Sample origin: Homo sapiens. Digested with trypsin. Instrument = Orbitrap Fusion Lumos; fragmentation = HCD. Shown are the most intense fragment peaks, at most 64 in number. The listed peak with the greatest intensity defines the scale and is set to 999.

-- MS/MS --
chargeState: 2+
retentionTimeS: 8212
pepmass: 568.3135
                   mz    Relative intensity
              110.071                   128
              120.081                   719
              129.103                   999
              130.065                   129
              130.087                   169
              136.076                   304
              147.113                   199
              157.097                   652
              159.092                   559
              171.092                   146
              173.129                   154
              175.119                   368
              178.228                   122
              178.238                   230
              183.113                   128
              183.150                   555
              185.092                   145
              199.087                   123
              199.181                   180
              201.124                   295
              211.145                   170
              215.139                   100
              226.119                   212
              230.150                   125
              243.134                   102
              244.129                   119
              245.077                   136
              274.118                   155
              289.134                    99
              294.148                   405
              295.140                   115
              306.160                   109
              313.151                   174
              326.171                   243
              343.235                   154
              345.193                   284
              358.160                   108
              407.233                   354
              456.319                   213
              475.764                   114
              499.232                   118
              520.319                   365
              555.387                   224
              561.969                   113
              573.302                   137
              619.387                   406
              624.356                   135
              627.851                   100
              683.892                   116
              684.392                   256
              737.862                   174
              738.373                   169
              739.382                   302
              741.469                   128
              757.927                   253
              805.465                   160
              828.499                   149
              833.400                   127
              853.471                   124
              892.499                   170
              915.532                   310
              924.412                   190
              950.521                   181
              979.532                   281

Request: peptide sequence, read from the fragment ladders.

The 2+ precursor at m/z 568.3135 corresponds to a neutral mass of 1134.612 Da.

With water plus a proton (19.018) as the starting point, the y ladder from the C-terminus reads:
y1 147.113: +128.095 = K
y2 294.148: +147.035 = M(+15.99)
y3 407.233: +113.085 = L/I
y4 520.319: +113.086 = L/I
y5 619.387: +99.068 = V
y6 805.465: +186.078 = W
y7 892.499: +87.034 = S
y8 979.532: +87.033 = S
Subtract the last y ion from the whole peptide (MH+): 156.09 = a gap, perhaps R, or G + V

Take a proton (1.007) as the start and read the b series from the N-terminus:
b(n) 157.097: +156.090 = a gap, perhaps R, or G + V
b(n) 244.129: +87.032 = S

Putting the steps together: [156.090]SSWVLLM(ox)K. This is not a full sequence. Leu and Ile weigh the same, so both are written L.

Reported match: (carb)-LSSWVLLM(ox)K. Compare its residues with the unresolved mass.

- (carb)-L: calculated 156.090, observed 156.090
The whole peptide comes to 1134.611 Da, against 1134.612 measured.

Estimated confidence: 90%
Explained peaks:
129.103  a1
130.087  y1-NH3
147.113  y1
157.097  b1
159.092  imm(W)
226.119  b2-H2O
230.150  y2-CH4SO
244.129  b2
294.148  y2
313.151  b3-H2O
343.235  y3-CH4SO
407.233  y3
456.319  y4-CH4SO
499.232  b4-H2O
520.319  y4
555.387  y5-CH4SO
619.387  y5
741.469  y6-CH4SO
805.465  y6
828.499  y7-CH4SO
892.499  y7
915.532  y8-CH4SO
979.532  y8